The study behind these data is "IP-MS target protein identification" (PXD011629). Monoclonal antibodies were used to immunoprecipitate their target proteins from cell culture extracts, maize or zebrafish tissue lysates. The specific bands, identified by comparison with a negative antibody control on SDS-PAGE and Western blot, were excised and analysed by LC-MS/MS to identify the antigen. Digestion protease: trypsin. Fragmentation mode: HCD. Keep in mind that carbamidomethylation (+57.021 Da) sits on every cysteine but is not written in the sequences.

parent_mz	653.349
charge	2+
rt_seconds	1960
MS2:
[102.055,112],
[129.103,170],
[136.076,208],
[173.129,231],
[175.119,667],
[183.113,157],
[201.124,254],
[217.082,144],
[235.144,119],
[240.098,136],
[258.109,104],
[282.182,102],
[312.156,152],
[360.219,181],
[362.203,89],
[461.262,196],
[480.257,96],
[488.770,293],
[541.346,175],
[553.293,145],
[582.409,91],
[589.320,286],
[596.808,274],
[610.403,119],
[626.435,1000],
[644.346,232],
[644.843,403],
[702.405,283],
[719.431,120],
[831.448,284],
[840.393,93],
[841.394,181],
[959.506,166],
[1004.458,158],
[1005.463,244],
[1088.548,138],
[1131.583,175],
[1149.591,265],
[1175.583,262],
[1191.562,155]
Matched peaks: {"102.06": "imm. E", "173.13": "a2", "175.12": "y1", "183.11": "b2-H2O", "201.12": "b2", "217.08": "internal SE", "240.10": "internal EQ-H2O", "258.11": "internal EQ", "312.16": "b3-H2O", "360.22": "y5 2+", "461.26": "y3-NH3", "480.26": "y7-NH3 2+", "488.77": "y7 2+", "553.29": "y8 2+", "589.32": "y4-NH3", "596.81": "y9 2+", "644.35": "parent-H2O 2+", "702.41": "y5-NH3", "719.43": "y5", "831.45": "y6-NH3", "959.51": "y7-NH3", "1088.55": "y8-NH3", "1131.58": "b9", "1175.58": "y9-NH3"}
Best hit: LSEQELQFRR
Conf.: 0.99
Other contenders: none in contention
Mods: none
Chemical formula: C56H92N18O18
Share of listed intensity explained: 59%
Taxon: Homo sapiens